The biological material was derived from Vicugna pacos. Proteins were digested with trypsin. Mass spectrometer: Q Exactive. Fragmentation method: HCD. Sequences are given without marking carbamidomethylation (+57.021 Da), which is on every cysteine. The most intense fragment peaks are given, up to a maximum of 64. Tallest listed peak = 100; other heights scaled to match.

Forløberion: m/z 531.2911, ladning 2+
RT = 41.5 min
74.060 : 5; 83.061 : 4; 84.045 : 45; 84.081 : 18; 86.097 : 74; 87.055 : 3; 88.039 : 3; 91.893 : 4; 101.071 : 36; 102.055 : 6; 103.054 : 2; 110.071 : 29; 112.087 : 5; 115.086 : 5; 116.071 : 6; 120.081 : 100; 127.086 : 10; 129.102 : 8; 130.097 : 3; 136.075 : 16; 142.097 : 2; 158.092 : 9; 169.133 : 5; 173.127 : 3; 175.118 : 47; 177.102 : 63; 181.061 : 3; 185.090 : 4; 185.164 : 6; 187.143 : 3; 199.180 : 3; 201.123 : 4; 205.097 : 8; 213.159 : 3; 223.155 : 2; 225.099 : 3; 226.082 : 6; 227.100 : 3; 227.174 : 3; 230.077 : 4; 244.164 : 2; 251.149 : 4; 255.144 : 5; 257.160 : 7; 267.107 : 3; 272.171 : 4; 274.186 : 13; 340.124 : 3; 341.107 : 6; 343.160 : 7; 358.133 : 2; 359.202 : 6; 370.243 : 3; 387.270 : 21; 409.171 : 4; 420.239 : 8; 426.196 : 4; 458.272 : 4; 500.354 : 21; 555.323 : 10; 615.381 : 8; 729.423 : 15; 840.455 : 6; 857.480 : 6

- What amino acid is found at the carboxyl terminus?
  Residue: arginine (R).

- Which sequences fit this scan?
  GFQNDILVR, probability 0.99

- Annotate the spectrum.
  84.045 (immonium Q-NH3), 86.097 (immonium L/I), 87.055 (immonium N), 88.039 (immonium D), 101.071 (immonium Q), 112.087 (immonium R-NH3), 120.081 (immonium F), 158.092 (y1-NH3+), 175.118 (y1+), 177.102 (a2+), 185.164 (internal LV-CO), 199.180 (internal IL-CO), 205.097 (b2+), 213.159 (internal LV), 227.174 (internal IL), 230.077 (internal ND), 257.160 (y2-NH3+), 274.186 (y2+), 343.160 (internal NDI), 358.133 (internal QND), 370.243 (y3-NH3+), 387.270 (y3+), 420.239 (y7-H2O++), 500.354 (y4+), 615.381 (y5+), 729.423 (y6+), 840.455 (y7-NH3+), 857.480 (y7+)

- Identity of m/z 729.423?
  You are looking at y6+ at m/z 729.423, which corresponds to the last 6 residues (NDILVR), charge 1+.

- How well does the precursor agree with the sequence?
  Theoretical m/z 531.2905; mass error +1.0 ppm.